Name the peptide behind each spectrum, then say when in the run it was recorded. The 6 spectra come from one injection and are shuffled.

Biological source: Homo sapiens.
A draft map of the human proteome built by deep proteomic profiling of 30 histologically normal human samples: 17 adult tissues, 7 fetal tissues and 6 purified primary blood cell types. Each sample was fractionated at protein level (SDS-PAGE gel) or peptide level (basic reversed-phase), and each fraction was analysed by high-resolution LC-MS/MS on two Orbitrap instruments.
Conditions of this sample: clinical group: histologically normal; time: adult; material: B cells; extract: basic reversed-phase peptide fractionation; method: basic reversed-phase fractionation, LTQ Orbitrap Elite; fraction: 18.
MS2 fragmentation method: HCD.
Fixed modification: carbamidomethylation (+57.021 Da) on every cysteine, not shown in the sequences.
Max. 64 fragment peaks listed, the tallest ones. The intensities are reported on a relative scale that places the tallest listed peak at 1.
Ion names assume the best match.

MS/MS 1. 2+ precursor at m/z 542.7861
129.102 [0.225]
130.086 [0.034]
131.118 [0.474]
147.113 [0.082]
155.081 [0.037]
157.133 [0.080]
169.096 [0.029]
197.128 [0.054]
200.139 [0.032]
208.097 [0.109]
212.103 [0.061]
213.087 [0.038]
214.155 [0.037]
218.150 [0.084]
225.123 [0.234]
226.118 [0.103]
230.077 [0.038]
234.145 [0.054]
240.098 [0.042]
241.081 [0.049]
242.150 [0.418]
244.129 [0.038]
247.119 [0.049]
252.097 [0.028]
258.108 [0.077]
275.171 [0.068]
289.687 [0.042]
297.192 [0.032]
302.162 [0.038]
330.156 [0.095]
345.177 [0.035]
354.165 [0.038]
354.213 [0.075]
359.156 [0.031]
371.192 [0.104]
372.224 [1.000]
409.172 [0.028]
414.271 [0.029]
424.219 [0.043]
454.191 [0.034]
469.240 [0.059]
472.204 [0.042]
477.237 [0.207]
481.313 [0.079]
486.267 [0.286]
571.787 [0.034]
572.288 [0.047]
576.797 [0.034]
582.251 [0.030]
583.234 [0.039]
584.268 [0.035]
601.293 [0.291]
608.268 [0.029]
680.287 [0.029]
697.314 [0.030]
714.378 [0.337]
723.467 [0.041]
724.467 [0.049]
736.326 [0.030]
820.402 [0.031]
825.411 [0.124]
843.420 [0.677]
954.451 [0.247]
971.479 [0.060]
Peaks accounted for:
147.113 → y1+ +K
218.150 → y2+ +A
275.171 → y3+ +G
372.224 → y4+ +P
486.267 → y5+ +N
601.293 → y6+ +D
714.378 → y7+ +L
843.420 → y8+ +E
971.479 → y9+ +Q
242.150 → b2+ +LQ
371.192 → b3+ +E
129.102 → y1-H2O+
130.086 → y1-NH3+
200.139 → y2-H2O+
354.213 → y4-H2O+
469.240 → y5-NH3+
584.268 → y6-NH3+
825.411 → y8-H2O+
954.451 → y9-NH3+
477.237 → y9-H2O++
225.123 → b2-NH3+
354.165 → b3-NH3+
214.155 → a2+
155.081 → int. PG
212.103 → int. NP
226.118 → int. PGA
230.077 → int. DN
240.098 → int. QE-H2O
258.108 → int. QE
472.204 → int. ELDN
Putative peptide: LQELDNPGAK [0.99]
tR = 27.0 min

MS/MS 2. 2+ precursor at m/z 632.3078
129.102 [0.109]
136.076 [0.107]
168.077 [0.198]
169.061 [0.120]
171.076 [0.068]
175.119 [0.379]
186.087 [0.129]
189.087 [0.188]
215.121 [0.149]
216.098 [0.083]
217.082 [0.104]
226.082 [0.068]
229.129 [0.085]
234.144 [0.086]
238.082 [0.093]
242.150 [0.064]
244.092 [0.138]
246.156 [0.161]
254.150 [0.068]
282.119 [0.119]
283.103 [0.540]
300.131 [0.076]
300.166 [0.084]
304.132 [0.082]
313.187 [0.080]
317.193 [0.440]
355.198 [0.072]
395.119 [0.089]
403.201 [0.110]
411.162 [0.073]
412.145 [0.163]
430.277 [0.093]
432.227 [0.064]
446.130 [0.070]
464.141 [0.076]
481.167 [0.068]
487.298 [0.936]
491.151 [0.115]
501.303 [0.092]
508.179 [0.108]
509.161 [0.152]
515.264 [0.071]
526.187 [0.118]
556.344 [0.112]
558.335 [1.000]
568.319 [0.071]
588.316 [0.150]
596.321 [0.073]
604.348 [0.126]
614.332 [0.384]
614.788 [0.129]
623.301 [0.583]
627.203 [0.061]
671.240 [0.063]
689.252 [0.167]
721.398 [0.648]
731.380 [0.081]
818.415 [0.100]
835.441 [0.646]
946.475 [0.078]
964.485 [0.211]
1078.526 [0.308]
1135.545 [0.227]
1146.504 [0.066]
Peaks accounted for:
175.119 → y1+ +R
246.156 → y2+ +A
317.193 → y3+ +A
430.277 → y4+ +I
487.298 → y5+ +G
558.335 → y6+ +A
721.398 → y7+ +Y
835.441 → y8+ +N
964.485 → y9+ +E
1078.526 → y10+ +N
1135.545 → y11+ +G
186.087 → b2+ +QG
300.131 → b3+ +N
229.129 → y2-NH3+
300.166 → y3-NH3+
818.415 → y8-NH3+
946.475 → y9-H2O+
168.077 → b2-H2O+
169.061 → b2-NH3+
282.119 → b3-H2O+
283.103 → b3-NH3+
411.162 → b4-H2O+
412.145 → b4-NH3+
526.187 → b5-NH3+
689.252 → b6-NH3+
623.301 → precursor-H2O++
216.098 → int. NE-CO
226.082 → int. NE-H2O
242.150 → int. AGI
244.092 → int. NE
313.187 → int. AGIA
136.076 → Imm-Y
Putative peptide: QGNENYAGIAAR [0.99]
tR = 31.8 min

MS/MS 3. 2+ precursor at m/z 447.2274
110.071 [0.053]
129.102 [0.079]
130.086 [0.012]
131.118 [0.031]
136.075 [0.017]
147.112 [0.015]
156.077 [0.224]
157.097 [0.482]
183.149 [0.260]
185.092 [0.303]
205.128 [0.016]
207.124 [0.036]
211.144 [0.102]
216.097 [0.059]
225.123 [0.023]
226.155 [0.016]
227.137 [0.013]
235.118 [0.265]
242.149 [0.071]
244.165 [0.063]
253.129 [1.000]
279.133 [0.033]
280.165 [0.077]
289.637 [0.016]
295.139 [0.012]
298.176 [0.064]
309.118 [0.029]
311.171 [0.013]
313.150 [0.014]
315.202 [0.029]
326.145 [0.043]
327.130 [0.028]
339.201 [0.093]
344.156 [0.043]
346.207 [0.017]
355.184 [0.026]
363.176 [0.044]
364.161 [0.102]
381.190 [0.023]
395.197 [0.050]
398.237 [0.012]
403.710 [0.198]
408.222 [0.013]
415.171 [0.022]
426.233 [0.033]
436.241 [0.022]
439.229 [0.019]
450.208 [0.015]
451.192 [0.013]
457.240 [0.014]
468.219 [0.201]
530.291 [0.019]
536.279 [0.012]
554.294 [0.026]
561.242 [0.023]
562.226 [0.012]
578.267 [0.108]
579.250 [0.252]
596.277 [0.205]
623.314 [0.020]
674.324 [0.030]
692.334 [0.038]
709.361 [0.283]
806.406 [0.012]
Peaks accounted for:
156.077 → y1+ +H
253.129 → y2+ +P
381.190 → y3+ +Q
468.219 → y4+ +S
596.277 → y5+ +Q
709.361 → y6+ +L
355.184 → y6++
806.406 → y7+ +P
403.710 → y7++
185.092 → b2+ +SP
298.176 → b3+ +L
426.233 → b4+ +Q
235.118 → y2-H2O+
363.176 → y3-H2O+
364.161 → y3-NH3+
450.208 → y4-H2O+
451.192 → y4-NH3+
578.267 → y5-H2O+
579.250 → y5-NH3+
289.637 → y5-H2O++
692.334 → y6-NH3+
395.197 → y7-NH3++
280.165 → b3-H2O+
408.222 → b4-H2O+
623.314 → b6-H2O+
157.097 → a2+
398.237 → a4+
183.149 → int. PL-CO
211.144 → int. PL
216.097 → int. QS
242.149 → int. LQ
295.139 → int. SQP-H2O
313.150 → int. SQP
326.145 → int. QSQ-H2O
339.201 → int. PLQ
344.156 → int. QSQ
457.240 → int. LQSQ
554.294 → int. PLQSQ
110.071 → Imm-H
Putative peptide: SPLQSQPH [0.99]
tR = 18.6 min

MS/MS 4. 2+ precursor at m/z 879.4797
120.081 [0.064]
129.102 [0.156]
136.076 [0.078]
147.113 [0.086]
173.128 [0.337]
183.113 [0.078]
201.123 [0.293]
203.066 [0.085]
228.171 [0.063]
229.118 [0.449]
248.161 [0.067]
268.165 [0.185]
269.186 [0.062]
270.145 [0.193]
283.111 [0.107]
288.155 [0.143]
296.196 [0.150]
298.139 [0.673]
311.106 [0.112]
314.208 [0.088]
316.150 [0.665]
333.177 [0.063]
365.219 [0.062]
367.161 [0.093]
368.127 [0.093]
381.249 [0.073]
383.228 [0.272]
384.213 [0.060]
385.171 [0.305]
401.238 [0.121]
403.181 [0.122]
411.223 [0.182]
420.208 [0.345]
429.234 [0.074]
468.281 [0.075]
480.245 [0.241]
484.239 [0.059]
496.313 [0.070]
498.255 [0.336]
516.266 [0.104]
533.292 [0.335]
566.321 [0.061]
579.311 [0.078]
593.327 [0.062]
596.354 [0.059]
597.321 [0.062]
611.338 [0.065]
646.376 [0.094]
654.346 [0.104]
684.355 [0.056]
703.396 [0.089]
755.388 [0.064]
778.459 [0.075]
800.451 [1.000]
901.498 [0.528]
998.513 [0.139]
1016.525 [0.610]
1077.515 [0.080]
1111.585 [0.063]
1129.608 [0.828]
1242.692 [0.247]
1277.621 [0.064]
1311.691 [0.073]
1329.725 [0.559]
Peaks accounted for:
147.113 → y1+ +K
333.177 → y3+ +GE
420.208 → y4+ +S
533.292 → y5+ +L
646.376 → y6+ +I
703.396 → y7+ +G
800.451 → y8+ +P
901.498 → y9+ +T
1016.525 → y10+ +D
1129.608 → y11+ +I
1242.692 → y12+ +I
1329.725 → y13+ +S
229.118 → b2+ +LD
316.150 → b3+ +S
429.234 → b4+ +I
516.266 → b5+ +S
129.102 → y1-H2O+
403.181 → y4-NH3+
998.513 → y10-H2O+
298.139 → b3-H2O+
411.223 → b4-H2O+
498.255 → b5-H2O+
611.338 → b6-H2O+
201.123 → a2+
288.155 → a3+
401.238 → a4+
203.066 → int. DS
268.165 → int. PGI
296.196 → int. ISI-H2O
314.208 → int. ISI
381.249 → int. PGIL
468.281 → int. PGILS
Putative peptide: LDSISIIDTPGILSGEK [0.99]
tR = 76.7 min

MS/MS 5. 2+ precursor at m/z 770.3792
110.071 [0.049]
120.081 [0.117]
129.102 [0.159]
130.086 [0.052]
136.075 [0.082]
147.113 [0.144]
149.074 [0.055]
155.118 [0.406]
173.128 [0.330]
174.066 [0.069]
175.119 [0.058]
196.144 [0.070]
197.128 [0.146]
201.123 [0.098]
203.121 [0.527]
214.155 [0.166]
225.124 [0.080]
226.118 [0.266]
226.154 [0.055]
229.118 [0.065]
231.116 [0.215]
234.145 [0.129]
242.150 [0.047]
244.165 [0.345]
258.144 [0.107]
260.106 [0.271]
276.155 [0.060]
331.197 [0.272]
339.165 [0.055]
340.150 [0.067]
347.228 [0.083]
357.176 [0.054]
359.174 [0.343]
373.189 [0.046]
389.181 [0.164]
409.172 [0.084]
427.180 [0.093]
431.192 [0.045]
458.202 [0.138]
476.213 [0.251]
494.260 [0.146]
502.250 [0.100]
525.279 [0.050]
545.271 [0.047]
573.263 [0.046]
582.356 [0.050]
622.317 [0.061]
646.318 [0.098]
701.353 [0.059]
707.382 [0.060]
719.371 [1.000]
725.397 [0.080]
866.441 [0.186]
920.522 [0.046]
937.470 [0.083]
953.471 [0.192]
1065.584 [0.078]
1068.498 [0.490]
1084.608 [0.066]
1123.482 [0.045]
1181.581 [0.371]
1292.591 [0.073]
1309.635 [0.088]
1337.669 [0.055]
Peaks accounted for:
147.113 → y1+ +K
244.165 → y2+ +P
331.197 → y3+ +S
494.260 → y4+ +Y
622.317 → y5+ +Q
719.371 → y6+ +P
866.441 → y7+ +F
953.471 → y8+ +S
1068.498 → y9+ +D
1181.581 → y10+ +I
1309.635 → y11+ +Q
231.116 → b2+ +VM
359.174 → b3+ +Q
129.102 → y1-H2O+
130.086 → y1-NH3+
226.154 → y2-H2O+
701.353 → y6-H2O+
646.318 → y11-H2O++
203.121 → a2+
201.123 → int. ID-CO
214.155 → int. QI-CO
226.118 → int. PQ
229.118 → int. ID
242.150 → int. QI
260.106 → int. MQ
357.176 → int. QID
373.189 → int. MQI
389.181 → int. PQY
476.213 → int. PQYS
573.263 → int. PQYSP
120.081 → Imm-F
136.075 → Imm-Y
Putative peptide: VMQIDSFPQYSPK [0.99]
tR = 59.3 min

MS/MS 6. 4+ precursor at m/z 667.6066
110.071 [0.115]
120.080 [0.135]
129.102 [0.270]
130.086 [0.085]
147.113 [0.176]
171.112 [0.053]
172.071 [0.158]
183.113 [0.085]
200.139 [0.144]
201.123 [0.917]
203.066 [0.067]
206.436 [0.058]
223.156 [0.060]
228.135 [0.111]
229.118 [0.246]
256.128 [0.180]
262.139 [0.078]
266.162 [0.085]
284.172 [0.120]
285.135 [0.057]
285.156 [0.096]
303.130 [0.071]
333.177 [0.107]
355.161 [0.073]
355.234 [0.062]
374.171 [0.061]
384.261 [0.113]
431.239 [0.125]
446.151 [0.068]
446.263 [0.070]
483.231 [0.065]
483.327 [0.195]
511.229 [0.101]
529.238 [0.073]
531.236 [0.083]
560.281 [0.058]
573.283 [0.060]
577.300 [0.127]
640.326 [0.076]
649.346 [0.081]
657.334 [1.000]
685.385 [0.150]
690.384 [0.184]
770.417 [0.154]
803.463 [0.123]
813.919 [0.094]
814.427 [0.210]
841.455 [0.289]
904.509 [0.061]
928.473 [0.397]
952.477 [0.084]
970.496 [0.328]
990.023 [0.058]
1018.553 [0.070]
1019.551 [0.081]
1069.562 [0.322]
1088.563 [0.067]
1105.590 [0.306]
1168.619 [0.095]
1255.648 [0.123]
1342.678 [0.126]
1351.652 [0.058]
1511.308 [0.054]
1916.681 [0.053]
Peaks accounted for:
147.113 → y1+ +K
284.172 → y2+ +H
431.239 → y3+ +F
560.281 → y4+ +E
657.334 → y5+ +P
770.417 → y6+ +I
841.455 → y7+ +A
970.496 → y8+ +E
1069.562 → y9+ +V
813.919 → y15++
384.261 → b4+
483.327 → b5+ +V
685.385 → b7+ +SD
814.427 → b8+ +E
928.473 → b9+ +N
129.102 → y1-H2O+
130.086 → y1-NH3+
266.162 → y2-H2O+
952.477 → y8-H2O+
171.112 → int. AV
172.071 → int. GN
183.113 → int. IS-H2O
200.139 → int. NI-CO
201.123 → int. IS
203.066 → int. SD
228.135 → int. NI
229.118 → int. VE
285.135 → int. FH
285.156 → int. NIG
355.234 → int. LAAV
374.171 → int. PEF
446.151 → int. SDEN
511.229 → int. PEFH
110.071 → Imm-H
120.080 → Imm-F
Putative peptide: KLAAVSDENIGNISSVVEAIPEFHK [0.98]
tR = 79.2 min